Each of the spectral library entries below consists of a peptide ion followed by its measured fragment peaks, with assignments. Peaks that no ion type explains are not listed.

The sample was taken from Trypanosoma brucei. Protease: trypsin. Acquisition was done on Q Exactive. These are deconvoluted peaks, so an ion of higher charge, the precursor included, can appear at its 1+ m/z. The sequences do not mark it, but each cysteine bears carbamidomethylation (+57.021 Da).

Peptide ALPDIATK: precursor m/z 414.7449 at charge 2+
m=129.102;h=70 (y1-H2O)|m=130.086;h=7 (y1-NH3)|
m=147.113;h=11 (y1)|m=157.134;h=55 (a2)|
m=185.092;h=4 (internal PD-CO)|m=185.129;h=12 (b2)|
m=201.123;h=3 (internal DI-CO)|m=213.087;h=16 (internal PD)|
m=229.118;h=2 (internal DI)|m=248.161;h=7 (y2)|
m=319.198;h=11 (y3)|m=326.171;h=13 (internal LPD)|
m=369.215;h=3 (a4)|m=397.209;h=10 (b4)|
m=432.282;h=16 (y4)|m=547.309;h=16 (y5)|
m=626.351;h=5 (y6-H2O)|m=644.362;h=100 (y6)
P(correct): 0.99

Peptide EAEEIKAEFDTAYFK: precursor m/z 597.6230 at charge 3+
m=102.055;h=49 (a1)|m=120.081;h=97 (Imm-F)|
m=129.103;h=77 (y1-H2O)|m=130.086;h=18 (y1-NH3)|
m=136.076;h=100 (Imm-Y)|m=147.113;h=41 (y1)|
m=173.092;h=25 (a2)|m=183.077;h=27 (b2-H2O)|
m=201.087;h=14 (b2)|m=241.082;h=19 (internal EE-H2O)|
m=259.092;h=14 (internal EE)|m=277.154;h=36 (y2-NH3)|
m=294.181;h=23 (y2)|m=312.118;h=12 (b3-H2O)|
m=441.163;h=14 (b4-H2O)|m=457.244;h=18 (y3)|
m=528.283;h=16 (y4)|m=610.308;h=14 (y10++)|
m=629.329;h=29 (y5)|m=744.360;h=20 (y6)|
m=753.374;h=25 (b7-H2O)|m=882.422;h=13 (b8-H2O)|
m=891.419;h=16 (y7)|m=1091.515;h=13 (y9)
P(correct): 0.99

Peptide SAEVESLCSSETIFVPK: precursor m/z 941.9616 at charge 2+
m=102.056;h=13 (Imm-E)|m=120.082;h=25 (Imm-F)|
m=129.103;h=57 (y1-H2O)|m=130.087;h=11 (y1-NH3)|
m=131.081;h=19 (a2)|m=147.113;h=28 (y1)|
m=159.077;h=43 (b2)|m=226.155;h=11 (y2-H2O)|
m=244.166;h=100 (y2)|m=288.119;h=70 (b3)|
m=343.233;h=9 (y3)|m=387.187;h=22 (b4)|
m=490.302;h=21 (y4)|m=789.887;h=6 (y14-NH3++)|
m=1007.529;h=17 (y9)|m=1167.569;h=20 (y10)
P(correct): 0.99